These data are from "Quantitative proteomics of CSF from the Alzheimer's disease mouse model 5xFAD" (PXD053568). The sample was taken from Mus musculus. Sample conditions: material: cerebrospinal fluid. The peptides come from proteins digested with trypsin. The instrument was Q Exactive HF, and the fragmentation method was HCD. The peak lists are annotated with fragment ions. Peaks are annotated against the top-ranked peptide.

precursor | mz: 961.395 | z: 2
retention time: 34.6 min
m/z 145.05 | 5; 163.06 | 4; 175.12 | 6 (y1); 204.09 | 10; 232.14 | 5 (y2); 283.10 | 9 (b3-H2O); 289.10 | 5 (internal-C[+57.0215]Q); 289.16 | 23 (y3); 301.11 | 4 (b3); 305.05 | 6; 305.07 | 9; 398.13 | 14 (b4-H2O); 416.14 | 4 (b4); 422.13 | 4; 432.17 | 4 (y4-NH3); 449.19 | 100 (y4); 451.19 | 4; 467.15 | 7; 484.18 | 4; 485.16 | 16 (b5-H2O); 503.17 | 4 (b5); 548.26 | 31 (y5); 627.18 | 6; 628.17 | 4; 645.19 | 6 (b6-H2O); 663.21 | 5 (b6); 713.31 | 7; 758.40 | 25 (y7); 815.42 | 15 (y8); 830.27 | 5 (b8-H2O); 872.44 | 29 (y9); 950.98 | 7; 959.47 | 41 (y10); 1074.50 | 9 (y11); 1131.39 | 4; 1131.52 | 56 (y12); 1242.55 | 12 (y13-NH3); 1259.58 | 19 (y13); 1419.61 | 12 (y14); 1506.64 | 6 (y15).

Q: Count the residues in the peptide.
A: It has 19 residues.

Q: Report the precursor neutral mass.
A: A neutral mass of 1920.775 Da follows from (m/z − 1.00728) × 2.

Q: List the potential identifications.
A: EGNDSC[+57.0215]QGDSGGPLVC[+57.0215]GGR
Estimated probability: 0.99

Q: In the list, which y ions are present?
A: y1, y2, y3, y4, y5, y7, y8, y9, y10, y11, y12, y13, y14 and y15.

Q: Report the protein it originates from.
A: Kallikrein i (Klni, A0A1R3UGK6), residues 204 to 222 (other genes whose proteins hold it: 1).

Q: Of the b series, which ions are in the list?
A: b3, b4, b5 and b6.

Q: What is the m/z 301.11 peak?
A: Identity of m/z 301.11: b3 - the first 3 residues (EGN), charge 1+.